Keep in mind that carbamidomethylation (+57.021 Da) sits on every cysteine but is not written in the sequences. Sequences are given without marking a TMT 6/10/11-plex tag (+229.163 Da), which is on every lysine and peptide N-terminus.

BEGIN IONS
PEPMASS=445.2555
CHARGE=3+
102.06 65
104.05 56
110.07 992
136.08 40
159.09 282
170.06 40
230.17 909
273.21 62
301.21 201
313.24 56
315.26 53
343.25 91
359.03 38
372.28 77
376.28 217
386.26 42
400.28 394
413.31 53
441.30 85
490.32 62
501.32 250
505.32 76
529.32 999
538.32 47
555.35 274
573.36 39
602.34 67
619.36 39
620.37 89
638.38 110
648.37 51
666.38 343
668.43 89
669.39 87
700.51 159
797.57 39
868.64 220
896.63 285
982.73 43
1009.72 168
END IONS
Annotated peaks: 376.28: y1, 505.32: y2, 619.36: y3, 343.25: b1, 400.28: b2, 529.32: b3, 602.34: y3-17, 315.26: a1, 372.28: a2, 501.32: a3, 102.06: Imm-E, 159.09: Imm-W, 230.17: whole tag
Interpretation: LGEWNEK
Estimated confidence: 99%
Mods: only the fixed ones | Calculated mass: 1332.7443 Da | Bond coverage: 6 of 6 | Protein match: Tumor protein D54 (TPD52L2, O43399) | Position in protein: 113-119 | Measured neutral mass: 1332.745 Da

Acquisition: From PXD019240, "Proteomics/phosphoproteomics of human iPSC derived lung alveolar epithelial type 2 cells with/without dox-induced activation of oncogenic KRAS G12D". Sample organism: Homo sapiens. Experimental condition: strain: iPSC line with NKX2-1 GFP and SFTPC tdTomato reporters; material: iPSC-derived alveolar epithelial type 2 cells; genotype: doxycycline-inducible KRAS G12D in AAVS1; extract: whole proteome; tmt mix: doxycycline vs vehicle. Digestion enzyme: trypsin. The experiment used Q Exactive HF-X as its mass spectrometer. Fragment peaks have been charge-reduced to 1+ wherever their charge could be determined.